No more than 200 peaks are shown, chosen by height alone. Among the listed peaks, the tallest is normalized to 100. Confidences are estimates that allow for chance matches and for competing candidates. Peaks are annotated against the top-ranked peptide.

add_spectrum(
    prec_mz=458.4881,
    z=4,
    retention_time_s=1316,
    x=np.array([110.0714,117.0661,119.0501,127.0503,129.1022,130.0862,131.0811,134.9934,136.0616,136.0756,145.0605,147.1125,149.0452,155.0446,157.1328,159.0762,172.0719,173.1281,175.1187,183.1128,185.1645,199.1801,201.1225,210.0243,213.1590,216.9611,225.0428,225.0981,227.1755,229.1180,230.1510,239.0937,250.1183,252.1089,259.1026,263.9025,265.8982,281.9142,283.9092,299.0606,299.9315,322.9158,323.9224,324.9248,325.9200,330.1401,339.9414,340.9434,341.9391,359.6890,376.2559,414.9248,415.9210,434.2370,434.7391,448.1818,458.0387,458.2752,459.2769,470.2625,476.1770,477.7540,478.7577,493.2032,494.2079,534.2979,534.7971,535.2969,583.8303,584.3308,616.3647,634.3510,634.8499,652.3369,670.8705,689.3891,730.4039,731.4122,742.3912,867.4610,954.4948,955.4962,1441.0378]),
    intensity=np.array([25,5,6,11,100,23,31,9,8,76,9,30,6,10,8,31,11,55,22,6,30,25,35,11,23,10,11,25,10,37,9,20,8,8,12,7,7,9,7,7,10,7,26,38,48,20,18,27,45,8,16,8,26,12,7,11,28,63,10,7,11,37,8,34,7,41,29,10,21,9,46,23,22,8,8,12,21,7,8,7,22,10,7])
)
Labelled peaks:
mz,ion
147.1125,y1+ +K
376.2559,y3+ +TK
616.3647,y5+ +PE[Methyl]
730.4039,y6+ +N
867.4610,y7+ +H
434.2370,y7++
954.4948,y8+ +S
477.7540,y8++
534.2979,y9++ +I
583.8303,y10++ +V
634.3510,y11++ +T
159.0762,b2+ +AS
330.1401,b4+ +GN
493.2032,b5+ +Y
129.1022,y1-H2O+
130.0862,y1-NH3+
742.3912,y13-H2O++
476.1770,b5-NH3+
131.0811,a2+
259.1026,int(SGN)
470.2625,int(PE[Methyl]TK)
110.0714,imm(H)
136.0756,imm(Y)
434.7391,y7++ isotope
494.2079,b5+ isotope
534.7971,y9++ isotope
535.2969,y9++ 2nd isotope
584.3308,y10++ isotope
634.8499,y11++ isotope
731.4122,y6+ isotope
955.4962,y8+ isotope
Candidate: ASGNYATVISHNPE[Methyl]TKK
Probability correct: 85%
Modifications: methylation on E14; Molecular formula: C79H127N23O27; Matched intensity: 46%; Protein: Large ribosomal subunit protein uL2 (RPL8, P62917); Residues: 129-145; Taxon: Homo sapiens; Observed mass: 1829.923 Da

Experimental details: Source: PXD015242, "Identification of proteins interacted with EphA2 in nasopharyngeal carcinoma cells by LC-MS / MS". Sample organism: Homo sapiens. Conditions of this sample: strain: 5-8F nasopharyngeal carcinoma cell line; material: cell lysate; health: nasopharyngeal carcinoma; extract: anti-EphA2 co-immunoprecipitate, SDS-PAGE in-gel tryptic digest. Proteolytic enzyme: trypsin. The mass spectrometer used was Q Exactive, with HCD as the fragmentation method.